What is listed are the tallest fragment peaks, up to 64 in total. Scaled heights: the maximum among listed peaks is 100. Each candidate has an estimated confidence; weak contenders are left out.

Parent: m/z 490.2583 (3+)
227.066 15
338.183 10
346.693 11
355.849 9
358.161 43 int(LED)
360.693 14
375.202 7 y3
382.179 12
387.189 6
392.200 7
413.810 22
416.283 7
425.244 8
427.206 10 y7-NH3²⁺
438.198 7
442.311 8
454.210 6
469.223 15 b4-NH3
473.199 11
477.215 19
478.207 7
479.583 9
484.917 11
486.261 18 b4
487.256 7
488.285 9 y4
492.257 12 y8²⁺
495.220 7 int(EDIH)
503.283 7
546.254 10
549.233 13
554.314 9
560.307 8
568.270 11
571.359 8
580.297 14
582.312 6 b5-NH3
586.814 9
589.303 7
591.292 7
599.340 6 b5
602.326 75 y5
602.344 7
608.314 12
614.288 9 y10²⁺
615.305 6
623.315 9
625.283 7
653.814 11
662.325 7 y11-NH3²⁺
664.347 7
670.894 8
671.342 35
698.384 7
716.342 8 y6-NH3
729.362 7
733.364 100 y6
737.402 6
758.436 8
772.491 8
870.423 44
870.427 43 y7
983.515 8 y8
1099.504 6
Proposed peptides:
- KLEDIHMNIEAR	high
Mods: none; Calculated mass: 1467.7504 Da; Mass error: +1.8 ppm; Stretches of unproven order: K1-L2, E3-D4, E10-R12

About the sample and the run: The sample material stems from Brucella abortus. Experimental condition: material: cell lysate; extract: Strep-tag affinity pull-down of MpcA (MagStrep XT beads). Protein cleavage by trypsin. The data come from timsTOF Pro.